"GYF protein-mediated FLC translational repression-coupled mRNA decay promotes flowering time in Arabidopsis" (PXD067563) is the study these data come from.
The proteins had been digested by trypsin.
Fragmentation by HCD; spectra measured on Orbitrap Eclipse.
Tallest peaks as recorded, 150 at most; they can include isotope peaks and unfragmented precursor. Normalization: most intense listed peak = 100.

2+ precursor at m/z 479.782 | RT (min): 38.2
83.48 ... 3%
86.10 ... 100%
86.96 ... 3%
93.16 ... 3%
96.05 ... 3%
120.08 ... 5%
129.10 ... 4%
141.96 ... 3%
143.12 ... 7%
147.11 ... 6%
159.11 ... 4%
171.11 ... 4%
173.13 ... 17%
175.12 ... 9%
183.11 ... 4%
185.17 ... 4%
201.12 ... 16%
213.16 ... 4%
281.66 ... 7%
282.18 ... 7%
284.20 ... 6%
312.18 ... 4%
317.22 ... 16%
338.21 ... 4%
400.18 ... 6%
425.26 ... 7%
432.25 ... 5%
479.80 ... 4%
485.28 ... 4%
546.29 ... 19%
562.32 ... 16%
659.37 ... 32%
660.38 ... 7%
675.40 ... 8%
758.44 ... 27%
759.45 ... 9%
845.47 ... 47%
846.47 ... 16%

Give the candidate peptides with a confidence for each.
ISVLNDGLK
Certainty: 99%

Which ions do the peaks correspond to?
86.10 (Imm-L/I); 129.10 (y1-H2O); 143.12 (internal GL-CO); 147.11 (y1); 171.11 (internal GL); 173.13 (a2); 183.11 (b2-H2O); 185.17 (internal VL-CO); 201.12 (b2); 213.16 (internal VL); 282.18 (b3-H2O); 317.22 (y3); 400.18 (internal LNDG); 432.25 (y4); 546.29 (y5); 659.37 (y6); 660.38 (y6+i); 758.44 (y7); 759.45 (y7+i); 845.47 (y8); 846.47 (y8+i)

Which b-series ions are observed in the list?
b2.